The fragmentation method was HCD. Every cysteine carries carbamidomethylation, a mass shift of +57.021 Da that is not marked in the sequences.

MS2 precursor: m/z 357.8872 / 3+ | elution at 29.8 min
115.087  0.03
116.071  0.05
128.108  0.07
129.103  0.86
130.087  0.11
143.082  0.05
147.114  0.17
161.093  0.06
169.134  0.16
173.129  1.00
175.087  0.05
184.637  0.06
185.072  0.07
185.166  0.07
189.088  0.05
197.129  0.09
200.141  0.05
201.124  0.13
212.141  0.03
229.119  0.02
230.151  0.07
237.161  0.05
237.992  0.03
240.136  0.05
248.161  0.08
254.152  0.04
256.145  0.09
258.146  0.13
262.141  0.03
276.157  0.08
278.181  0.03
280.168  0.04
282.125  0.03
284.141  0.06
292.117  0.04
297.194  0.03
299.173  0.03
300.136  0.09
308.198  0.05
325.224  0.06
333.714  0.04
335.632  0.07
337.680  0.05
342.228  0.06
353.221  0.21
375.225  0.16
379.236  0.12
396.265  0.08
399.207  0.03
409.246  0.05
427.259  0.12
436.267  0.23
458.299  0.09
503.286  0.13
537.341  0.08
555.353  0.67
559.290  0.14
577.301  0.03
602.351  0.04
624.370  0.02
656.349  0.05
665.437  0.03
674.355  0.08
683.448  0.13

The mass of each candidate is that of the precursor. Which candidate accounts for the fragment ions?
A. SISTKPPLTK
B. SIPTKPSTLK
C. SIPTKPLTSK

A, peptide SISTKPPLTK. Matched b and y ions stand at 9 for A, 4 for B and 4 for C.

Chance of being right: 99%
Annotated peaks: y1 at 147.114, y2 at 248.161, y4 at 458.299, y5 at 555.353, y5++ at 278.181, y6 at 683.448, y6++ at 342.228, y8++ at 436.267, b2 at 201.124, y1-H2O at 129.103, y1-NH3 at 130.087, y2-H2O at 230.151, y2-NH3++ at 116.071, y5-H2O at 537.341, y6-H2O at 665.437, y6-NH3++ at 333.714, y8-H2O++ at 427.259, a2 at 173.129, internal ST-CO at 161.093, internal ST at 189.088, internal PPL at 308.198, internal PPLT at 409.246